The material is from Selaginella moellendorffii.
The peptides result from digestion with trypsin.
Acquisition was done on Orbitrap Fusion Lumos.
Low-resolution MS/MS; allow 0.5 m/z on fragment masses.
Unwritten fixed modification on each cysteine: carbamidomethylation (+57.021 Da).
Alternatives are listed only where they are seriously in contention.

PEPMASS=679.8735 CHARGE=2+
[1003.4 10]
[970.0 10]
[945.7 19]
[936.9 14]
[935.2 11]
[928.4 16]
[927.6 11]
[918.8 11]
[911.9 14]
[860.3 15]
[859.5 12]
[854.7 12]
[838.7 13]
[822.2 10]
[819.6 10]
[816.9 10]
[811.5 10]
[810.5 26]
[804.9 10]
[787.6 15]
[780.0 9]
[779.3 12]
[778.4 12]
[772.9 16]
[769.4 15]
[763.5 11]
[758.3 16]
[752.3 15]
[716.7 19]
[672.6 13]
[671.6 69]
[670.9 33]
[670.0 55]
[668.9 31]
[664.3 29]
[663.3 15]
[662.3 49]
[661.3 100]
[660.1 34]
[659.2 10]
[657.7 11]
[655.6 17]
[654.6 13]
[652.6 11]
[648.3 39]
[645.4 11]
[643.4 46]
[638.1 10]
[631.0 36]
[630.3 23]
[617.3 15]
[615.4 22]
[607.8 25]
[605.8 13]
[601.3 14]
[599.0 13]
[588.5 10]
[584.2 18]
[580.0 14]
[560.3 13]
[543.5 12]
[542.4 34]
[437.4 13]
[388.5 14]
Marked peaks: y3 at 388.5, y5 at 588.5, y6 at 716.7, y7 at 787.6, y9 at 945.7, b7 at 643.4
Best hit: ISNVGTAQSLNVR
Conf.: strong
Elemental formula: C56H99N19O20
Precursor mass error: +0.8 ppm
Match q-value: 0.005
Neutral mass: 1357.732 Da
Stretches of unproven order: I1-V4, G5-T6, S9-L10, N11-R13